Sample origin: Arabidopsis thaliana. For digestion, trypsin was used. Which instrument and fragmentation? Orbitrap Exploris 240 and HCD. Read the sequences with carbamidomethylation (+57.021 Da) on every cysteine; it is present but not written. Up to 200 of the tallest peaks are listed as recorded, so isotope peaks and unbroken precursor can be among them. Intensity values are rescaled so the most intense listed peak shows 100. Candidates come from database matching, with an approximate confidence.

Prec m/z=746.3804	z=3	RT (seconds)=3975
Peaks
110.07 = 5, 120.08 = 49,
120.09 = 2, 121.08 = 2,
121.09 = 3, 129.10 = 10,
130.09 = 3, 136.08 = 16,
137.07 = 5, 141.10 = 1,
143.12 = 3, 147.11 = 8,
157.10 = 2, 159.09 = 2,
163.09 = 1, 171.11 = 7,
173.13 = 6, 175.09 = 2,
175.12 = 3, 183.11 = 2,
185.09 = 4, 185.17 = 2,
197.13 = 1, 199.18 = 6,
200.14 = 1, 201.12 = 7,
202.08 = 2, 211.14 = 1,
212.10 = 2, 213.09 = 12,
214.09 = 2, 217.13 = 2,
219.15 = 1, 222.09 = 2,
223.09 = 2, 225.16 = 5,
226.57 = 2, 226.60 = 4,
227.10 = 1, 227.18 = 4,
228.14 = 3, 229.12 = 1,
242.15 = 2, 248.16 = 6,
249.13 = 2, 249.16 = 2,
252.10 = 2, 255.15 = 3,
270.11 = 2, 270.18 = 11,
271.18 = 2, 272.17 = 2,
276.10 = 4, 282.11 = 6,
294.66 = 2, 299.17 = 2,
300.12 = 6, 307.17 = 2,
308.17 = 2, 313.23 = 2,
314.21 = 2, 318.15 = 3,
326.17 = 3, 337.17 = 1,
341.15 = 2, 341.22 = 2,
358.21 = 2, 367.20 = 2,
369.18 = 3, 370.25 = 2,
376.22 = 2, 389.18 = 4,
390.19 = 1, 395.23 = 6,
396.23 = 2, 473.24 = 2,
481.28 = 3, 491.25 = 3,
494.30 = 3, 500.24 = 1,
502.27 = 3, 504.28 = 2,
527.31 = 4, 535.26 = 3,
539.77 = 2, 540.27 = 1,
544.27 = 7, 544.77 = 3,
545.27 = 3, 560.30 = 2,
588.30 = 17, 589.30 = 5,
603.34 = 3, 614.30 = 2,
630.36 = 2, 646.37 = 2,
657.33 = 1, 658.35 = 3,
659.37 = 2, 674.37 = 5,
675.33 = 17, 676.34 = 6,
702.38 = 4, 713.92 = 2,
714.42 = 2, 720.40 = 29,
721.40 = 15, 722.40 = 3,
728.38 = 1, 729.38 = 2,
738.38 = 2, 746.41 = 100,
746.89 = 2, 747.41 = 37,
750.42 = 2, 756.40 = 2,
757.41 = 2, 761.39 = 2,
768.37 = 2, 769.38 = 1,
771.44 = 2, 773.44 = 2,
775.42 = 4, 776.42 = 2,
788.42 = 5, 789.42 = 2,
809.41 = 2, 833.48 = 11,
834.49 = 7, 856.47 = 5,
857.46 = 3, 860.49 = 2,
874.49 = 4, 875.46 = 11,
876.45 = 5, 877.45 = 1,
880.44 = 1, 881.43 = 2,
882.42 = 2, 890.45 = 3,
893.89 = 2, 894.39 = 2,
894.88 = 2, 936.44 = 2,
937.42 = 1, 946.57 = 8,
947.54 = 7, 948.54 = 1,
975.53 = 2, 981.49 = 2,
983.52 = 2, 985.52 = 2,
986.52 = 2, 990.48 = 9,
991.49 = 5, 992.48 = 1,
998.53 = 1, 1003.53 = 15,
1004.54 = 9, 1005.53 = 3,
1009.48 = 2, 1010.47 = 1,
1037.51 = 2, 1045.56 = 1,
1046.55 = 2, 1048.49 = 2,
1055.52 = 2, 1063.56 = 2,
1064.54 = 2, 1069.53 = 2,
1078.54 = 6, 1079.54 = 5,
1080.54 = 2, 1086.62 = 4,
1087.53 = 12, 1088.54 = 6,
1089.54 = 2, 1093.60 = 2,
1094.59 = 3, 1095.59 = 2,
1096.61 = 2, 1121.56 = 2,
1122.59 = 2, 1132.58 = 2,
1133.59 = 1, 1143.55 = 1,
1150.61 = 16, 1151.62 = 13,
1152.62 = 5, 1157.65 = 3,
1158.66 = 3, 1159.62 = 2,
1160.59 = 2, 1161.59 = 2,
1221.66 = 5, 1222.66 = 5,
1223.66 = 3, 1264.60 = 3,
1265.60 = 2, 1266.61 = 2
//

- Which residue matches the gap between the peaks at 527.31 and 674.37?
  The interval measures 147.06 and matches phenylalanine (F), residue mass 147.07.

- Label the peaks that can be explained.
  y1 +K (147.11); y2 +T (248.16); y3 +Q (376.22); y4 +D (491.25); y5 +P (588.30); y5^2 (294.66); y6 +S (675.33); y7 +L (788.42); y8 +S (875.46); y9 +D (990.48); y10 +P (1087.53); y10^2 (544.27); b4 (527.31); b5 +F (674.37); b6 +T (775.42); b7 +V (874.49); b8 +E (1003.53); b8^2 (502.27); b9 +F (1150.61); y1-H2O (129.10); y1-NH3 (130.09); y3-H2O (358.21); y4-H2O (473.24); y6-H2O (657.33); y10-H2O (1069.53); y10-H2O^2 (535.26); b4-H2O^2 (255.15); b6-H2O (757.41); b7-H2O (856.47); b8-H2O (985.52); b9-H2O (1132.58); b18-NH3^2 (1037.51); a2 (249.16); a5 (646.37); a8 (975.53); int(SP-CO) (157.10); int(TV-CO) (173.13); int(TV-H2O) (183.11); int(SP) (185.09); int(TV) (201.12); int(PD) (213.09); int(FT) (249.13); int(PDS-H2O) (282.11); int(PDS) (300.12); int(PDQ) (341.15); immonium H (110.07); immonium F (120.08); immonium Y (136.08); immonium F M+1 (121.09); int(PD) M+1 (214.09); y10^2 M+1 (544.77); y5 M+1 (589.30); y6 M+1 (676.34); b8-H2O M+1 (986.52); y9 M+1 (991.49); b8 M+1 (1004.54); b8 M+2 (1005.53); y10 M+1 (1088.54); y10 M+2 (1089.54); b9-H2O M+1 (1133.59); b9 M+1 (1151.62); b9 M+2 (1152.62)

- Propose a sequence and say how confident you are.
  LYIHFTVEFPDSLSPDQTK, 0.99
Likely co-fragmented peptide: LGVAGM(ox)LLPEVFTK (2+, m/z 745.92): b2 (171.11); b3 (270.18); b4 (341.22); y3 (395.23); y4 (494.30); b6 (545.27); y6 (720.40); b8 (771.44); y7 (833.48); y8 (946.57); y9 (1093.60); b11 (1096.61); y11 (1221.66)